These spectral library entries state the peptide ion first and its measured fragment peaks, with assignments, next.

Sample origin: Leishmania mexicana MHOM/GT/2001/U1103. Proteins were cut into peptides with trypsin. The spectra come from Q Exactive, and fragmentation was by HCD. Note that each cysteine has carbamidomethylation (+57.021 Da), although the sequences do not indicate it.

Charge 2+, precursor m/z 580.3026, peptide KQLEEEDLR
195.11 2
196.14 4
197.10 2
197.13 9
197.17 2
205.10 6
214.15 5
215.14 2 LE-CO internal
222.12 8
224.14 2
225.10 6
225.12 2 LE-H2O internal
231.10 2 EE-CO internal
239.15 10 b2-H2O
240.13 11 b2-NH3
241.08 5 EE-H2O internal
243.13 2 LE internal
249.10 2
257.16 7 b2
259.09 2 EE internal
271.18 9 y2-NH3
272.17 3
288.20 100 y2
288.24 2
318.12 2
336.19 1
338.18 2
352.23 2 b3-H2O
356.11 5 EED-H2O internal
370.24 2 b3
374.12 2 EED internal
384.19 2
401.21 1
403.23 8 y3
463.21 2
475.69 2
485.15 2
507.25 2 y8-H2O(2+)
526.30 2
532.27 7 y4
552.30 4
564.26 7
616.24 4
643.30 2 y5-H2O
654.32 2
661.32 17 y5
710.29 1
726.29 2
727.32 13
772.34 6 y6-H2O
776.44 2
790.36 23 y6
837.36 2
872.40 7 b7
890.38 9
903.44 51 y7
934.48 2
935.47 2
1001.38 2
1013.49 11 y8-H2O
1014.48 18 y8-NH3
1031.50 25 y8
1042.46 5
1190.83 2
Confidence in the match: 99%